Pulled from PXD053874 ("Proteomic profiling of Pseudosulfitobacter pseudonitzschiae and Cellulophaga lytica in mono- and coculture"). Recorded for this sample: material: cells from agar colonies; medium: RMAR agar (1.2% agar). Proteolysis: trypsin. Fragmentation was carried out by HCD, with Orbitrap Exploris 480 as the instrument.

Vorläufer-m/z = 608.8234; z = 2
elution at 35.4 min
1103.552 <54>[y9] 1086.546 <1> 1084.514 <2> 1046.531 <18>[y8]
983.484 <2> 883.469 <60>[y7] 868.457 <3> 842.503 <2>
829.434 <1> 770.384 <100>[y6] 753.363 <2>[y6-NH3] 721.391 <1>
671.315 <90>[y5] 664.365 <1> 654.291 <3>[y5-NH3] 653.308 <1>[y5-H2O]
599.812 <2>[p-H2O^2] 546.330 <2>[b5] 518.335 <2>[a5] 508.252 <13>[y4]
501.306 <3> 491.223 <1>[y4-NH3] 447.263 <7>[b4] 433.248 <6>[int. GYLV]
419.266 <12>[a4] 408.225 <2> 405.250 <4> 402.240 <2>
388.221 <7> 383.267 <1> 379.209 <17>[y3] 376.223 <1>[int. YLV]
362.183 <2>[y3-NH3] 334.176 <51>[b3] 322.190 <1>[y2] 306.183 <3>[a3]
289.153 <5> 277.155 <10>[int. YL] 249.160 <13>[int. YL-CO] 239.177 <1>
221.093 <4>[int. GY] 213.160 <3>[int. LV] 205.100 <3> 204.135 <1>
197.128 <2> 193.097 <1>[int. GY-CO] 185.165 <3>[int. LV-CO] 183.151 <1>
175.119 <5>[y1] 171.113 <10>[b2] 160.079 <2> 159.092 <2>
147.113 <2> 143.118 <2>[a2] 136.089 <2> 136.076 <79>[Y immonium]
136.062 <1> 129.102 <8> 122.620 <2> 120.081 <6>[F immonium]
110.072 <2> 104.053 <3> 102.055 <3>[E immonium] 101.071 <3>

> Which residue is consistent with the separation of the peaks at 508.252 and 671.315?
Difference 163.063, in line with tyrosine (Y) (residue mass 163.063).

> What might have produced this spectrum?
IGYLVYEGFR
Certainty: near certain, 99%
Could also be: nothing close